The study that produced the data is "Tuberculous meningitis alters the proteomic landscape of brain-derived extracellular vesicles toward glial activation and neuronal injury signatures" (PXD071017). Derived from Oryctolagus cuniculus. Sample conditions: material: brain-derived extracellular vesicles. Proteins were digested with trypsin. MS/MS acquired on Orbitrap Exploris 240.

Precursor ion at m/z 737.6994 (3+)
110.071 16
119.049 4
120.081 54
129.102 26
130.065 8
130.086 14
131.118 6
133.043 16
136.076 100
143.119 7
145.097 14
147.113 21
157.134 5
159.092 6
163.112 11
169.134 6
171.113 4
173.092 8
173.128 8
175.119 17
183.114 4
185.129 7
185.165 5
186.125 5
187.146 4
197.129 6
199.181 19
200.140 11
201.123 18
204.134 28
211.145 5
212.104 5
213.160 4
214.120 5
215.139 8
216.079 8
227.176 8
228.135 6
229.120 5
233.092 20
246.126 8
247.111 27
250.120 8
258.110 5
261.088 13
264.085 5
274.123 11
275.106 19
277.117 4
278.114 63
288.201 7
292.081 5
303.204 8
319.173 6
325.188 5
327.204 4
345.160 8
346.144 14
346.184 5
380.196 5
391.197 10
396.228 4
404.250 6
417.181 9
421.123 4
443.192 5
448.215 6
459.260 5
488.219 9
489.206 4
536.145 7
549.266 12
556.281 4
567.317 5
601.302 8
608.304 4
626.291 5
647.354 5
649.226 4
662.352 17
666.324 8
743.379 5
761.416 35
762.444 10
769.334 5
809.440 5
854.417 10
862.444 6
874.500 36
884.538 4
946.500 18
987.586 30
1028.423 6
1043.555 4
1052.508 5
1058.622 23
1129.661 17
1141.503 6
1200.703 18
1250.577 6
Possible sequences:
  YNIIC(cam)MEDLIHEIYTVGK	firm
Modifications: carbamidomethylation on C5 | Elemental formula: C99H155N23O30S2 | Monoisotopic mass: 2210.0752 Da | Precursor error: +0.5 ppm | Matched intensity: 33% | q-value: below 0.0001 | Observed mass: 2210.076 Da | Order taken from the database: Y1-N2, I4-I10, E12-I13
What each peak is: 110.071 imm H, 129.102 y1-H2O, 130.086 y1-NH3, 133.043 imm C(cam), 136.076 imm Y, 147.113 y1, 186.125 y2-H2O, 204.134 y2, 250.120 a2, 261.088 b2-NH3, 278.114 b2, 303.204 y3, 380.196 internal-IHE, 391.197 b3, 404.250 y4, 421.123 internal-C(cam)ME, 489.206 internal-MEDL, 536.145 internal-C(cam)MED, 567.317 y5, 809.440 y7, 946.500 y8